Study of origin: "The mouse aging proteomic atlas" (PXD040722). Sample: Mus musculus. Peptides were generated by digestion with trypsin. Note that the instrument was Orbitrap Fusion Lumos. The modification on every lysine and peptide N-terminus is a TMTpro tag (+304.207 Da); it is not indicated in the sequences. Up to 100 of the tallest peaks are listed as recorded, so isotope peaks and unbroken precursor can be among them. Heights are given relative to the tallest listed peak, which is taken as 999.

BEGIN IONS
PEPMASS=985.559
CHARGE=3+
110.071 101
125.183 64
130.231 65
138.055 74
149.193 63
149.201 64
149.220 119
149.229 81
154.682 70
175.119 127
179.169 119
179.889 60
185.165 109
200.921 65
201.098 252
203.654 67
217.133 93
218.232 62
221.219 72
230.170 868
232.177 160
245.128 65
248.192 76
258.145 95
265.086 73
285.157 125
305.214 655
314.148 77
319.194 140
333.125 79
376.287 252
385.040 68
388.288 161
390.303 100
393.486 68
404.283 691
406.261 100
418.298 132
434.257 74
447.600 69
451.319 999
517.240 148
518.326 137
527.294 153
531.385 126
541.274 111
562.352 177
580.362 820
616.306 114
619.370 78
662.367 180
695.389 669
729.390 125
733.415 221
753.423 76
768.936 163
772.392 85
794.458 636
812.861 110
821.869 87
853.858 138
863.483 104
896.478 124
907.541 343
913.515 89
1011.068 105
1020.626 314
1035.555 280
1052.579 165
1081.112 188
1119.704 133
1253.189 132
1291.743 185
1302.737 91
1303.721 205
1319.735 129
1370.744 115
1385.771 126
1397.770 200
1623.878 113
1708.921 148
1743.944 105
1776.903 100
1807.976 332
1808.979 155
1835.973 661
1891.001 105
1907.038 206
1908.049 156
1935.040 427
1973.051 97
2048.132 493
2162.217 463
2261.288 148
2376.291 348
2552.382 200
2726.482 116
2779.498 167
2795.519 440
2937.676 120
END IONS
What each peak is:
451.319  y1+ +K
580.362  y2+ +E
695.389  y3+ +D
794.458  y4+ +V
907.541  y5+ +L
1020.626  y6+ +L
1119.704  y7+ +V
404.283  b1+ +V
518.326  b2+ +N
619.370  b3+ +T
733.415  b4+ +N
896.478  b5+ +Y
1052.579  b6+ +R
1319.735  b9+ +PGL
1835.973  b14+
1935.040  b15+ +V
2048.132  b16+ +L
1081.112  b17++ +L
562.352  y2-H2O+
1035.555  b6-NH3+
376.287  a1+
1291.743  a9+
1807.976  a14+
1907.038  a15+
217.133  int. PF-CO
245.128  int. PF
285.157  int. GQV
517.240  int. PFSGQ
616.306  int. PFSGQV
305.214  whole tag
1808.979  a14+ isotope
1908.049  a15+ isotope
Leading candidate: VNTNYRPGLPFSGQVLLVDEK (prob. 0.99)
Modifications: only the fixed ones
Molecular formula: C122[13C]14H218N30[15N]4O38
Share of listed intensity explained: 53%
Bonds covered: 14 of 20